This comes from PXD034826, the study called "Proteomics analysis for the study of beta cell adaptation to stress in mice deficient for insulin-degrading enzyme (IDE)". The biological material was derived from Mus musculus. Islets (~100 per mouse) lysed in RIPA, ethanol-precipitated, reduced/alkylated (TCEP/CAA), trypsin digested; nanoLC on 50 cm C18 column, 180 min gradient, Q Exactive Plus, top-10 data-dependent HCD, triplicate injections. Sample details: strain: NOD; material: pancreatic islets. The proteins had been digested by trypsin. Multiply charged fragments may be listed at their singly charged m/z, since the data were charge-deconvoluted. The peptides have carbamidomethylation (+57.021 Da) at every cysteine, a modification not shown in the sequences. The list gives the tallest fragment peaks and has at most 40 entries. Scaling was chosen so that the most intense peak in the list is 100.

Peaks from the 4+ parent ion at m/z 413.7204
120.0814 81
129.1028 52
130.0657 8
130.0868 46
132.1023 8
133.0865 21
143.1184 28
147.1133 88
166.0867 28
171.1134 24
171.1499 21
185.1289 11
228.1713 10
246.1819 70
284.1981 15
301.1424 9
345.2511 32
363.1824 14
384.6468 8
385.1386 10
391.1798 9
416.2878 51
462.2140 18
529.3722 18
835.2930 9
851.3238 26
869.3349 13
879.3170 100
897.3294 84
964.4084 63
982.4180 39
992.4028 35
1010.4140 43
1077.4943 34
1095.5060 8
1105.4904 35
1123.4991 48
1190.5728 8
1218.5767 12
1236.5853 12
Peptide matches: {"ETSGNLEQLLLAVVK + a calcium ion in place of two protons (+37.947 Da) (site open)": 0.90}
Source protein: Annexin A5 (Anxa5, P48036)
Observed mass: 1650.852 Da
Fragment annotation: 129.1028 y1-H2O, 130.0868 y1-NH3, 143.1184 int(AV-CO), 147.1133 y1, 171.1134 int(AV), 185.1289 int(LA), 228.1713 y2-H2O, 246.1819 y2, 284.1981 int(LAV), 345.2511 y3, 416.2878 y4, 529.3722 y5, 869.3349 a8, 879.3170 b8-H2O, 897.3294 b8, 982.4180 a9, 992.4028 b9-H2O, 1010.4140 b9, 1095.5060 a10, 1105.4904 b10-H2O, 1123.4991 b10, 1218.5767 b11-H2O, 1236.5853 b11